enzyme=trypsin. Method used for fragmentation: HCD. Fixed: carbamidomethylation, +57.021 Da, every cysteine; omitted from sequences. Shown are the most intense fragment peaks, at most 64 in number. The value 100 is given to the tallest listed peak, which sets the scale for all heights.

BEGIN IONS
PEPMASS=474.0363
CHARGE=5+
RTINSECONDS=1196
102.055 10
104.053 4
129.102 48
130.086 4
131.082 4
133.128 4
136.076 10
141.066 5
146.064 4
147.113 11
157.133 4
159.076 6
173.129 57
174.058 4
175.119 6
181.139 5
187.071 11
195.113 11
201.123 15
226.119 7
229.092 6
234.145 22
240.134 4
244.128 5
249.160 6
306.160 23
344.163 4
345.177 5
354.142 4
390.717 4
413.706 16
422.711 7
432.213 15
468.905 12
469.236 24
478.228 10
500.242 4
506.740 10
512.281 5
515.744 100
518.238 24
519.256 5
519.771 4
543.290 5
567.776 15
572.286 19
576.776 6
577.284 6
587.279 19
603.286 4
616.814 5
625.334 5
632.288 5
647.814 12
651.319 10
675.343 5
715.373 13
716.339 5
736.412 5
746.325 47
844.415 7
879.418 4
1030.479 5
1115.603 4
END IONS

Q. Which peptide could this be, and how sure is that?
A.
#1 DKYKDTQSVSAIGEEKSHESK - 99%

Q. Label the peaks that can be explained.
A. 102.055 immonium E | 129.102 y1-H2O | 130.086 y1-NH3 | 131.082 SA-CO internal | 136.076 immonium Y | 141.066 SA-H2O internal | 147.113 y1 | 159.076 SA internal | 187.071 GE internal | 226.119 b2-H2O | 234.145 y2 | 244.128 b2 | 344.163 y9 3+ | 345.177 y3-H2O | 354.142 SHE internal | 413.706 y7-H2O 2+ | 422.711 y7 2+ | 478.228 y8-H2O 2+ | 500.242 y4 | 506.740 y9-H2O 2+ | 515.744 y9 2+ | 567.776 b10-H2O 2+ | 572.286 y10 2+ | 576.776 b10 2+ | 587.279 y5 | 651.319 y12 2+ | 715.373 y6 | 844.415 y7 | 879.418 b7 | 1030.479 y9

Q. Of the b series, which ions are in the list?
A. b2, b7 and b10.

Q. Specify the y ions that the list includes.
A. y1, y2, y4, y5, y6, y7, y9, y10 and y12.

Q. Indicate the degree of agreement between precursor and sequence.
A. Calculated m/z 474.0352 implies an error of +2.3 ppm.

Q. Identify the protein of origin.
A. RNA-binding protein 28 (RBM28, Q9NW13), residues 193 to 213.